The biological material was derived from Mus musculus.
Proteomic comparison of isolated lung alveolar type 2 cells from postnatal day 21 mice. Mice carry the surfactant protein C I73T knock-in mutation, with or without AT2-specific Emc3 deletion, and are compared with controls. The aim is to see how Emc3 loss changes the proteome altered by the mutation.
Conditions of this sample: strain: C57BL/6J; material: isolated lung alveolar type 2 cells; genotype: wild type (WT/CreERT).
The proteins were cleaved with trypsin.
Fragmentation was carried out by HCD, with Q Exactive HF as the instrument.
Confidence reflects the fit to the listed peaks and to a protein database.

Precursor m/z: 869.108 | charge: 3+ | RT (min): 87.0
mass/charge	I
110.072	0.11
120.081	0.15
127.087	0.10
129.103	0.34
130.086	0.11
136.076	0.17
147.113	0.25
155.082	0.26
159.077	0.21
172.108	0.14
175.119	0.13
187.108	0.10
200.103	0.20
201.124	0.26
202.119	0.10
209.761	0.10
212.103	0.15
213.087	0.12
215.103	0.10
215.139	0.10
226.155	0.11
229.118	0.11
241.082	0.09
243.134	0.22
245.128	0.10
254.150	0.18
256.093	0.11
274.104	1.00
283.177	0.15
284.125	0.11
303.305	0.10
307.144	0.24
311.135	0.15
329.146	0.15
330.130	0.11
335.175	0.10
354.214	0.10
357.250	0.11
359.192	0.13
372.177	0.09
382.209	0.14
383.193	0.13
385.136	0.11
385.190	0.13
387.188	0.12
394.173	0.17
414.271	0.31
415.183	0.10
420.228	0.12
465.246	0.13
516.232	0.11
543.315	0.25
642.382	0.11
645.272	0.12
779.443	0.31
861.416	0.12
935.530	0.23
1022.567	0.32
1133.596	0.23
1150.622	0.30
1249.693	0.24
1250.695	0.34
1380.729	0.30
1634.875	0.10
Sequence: TGDLEEAQAGPGVMVQSGVHVEGPLK (very high, 99%)
Molecular formula: C111H181N31O39S
Monoisotopic mass: 2604.2854 Da
Intensity explained: 76%
Species: Mus musculus
Observed mass: 2604.302 Da
Fragment ions: {"110.072": "immonium H", "127.087": "internal-GP-CO", "129.103": "y1-H2O", "130.086": "y1-NH3", "147.113": "y1", "155.082": "internal-GP", "159.077": "b2", "172.108": "internal-AQ-CO", "200.103": "internal-AQ", "201.124": "internal-DL-CO", "212.103": "internal-GPG", "215.139": "internal-LE-CO", "229.118": "internal-DL", "243.134": "internal-LE", "254.150": "internal-PGV", "256.093": "b3-H2O", "274.104": "b3", "284.125": "internal-EGP", "311.135": "internal-EAQ-H2O", "329.146": "internal-EAQ", "330.130": "internal-EEA", "357.250": "y3", "359.192": "a4", "372.177": "internal-LEE", "383.193": "internal-VEGP", "385.190": "internal-PGVM", "387.188": "b4", "414.271": "y4", "415.183": "internal-GDLE", "465.246": "internal-VHVE", "516.232": "b5", "543.315": "y5", "642.382": "y6", "645.272": "b6", "779.443": "y7", "935.530": "y9", "1022.567": "y10", "1133.596": "y11-NH3", "1150.622": "y11", "1249.693": "y12", "1250.695": "y12 isotope", "1380.729": "y13"}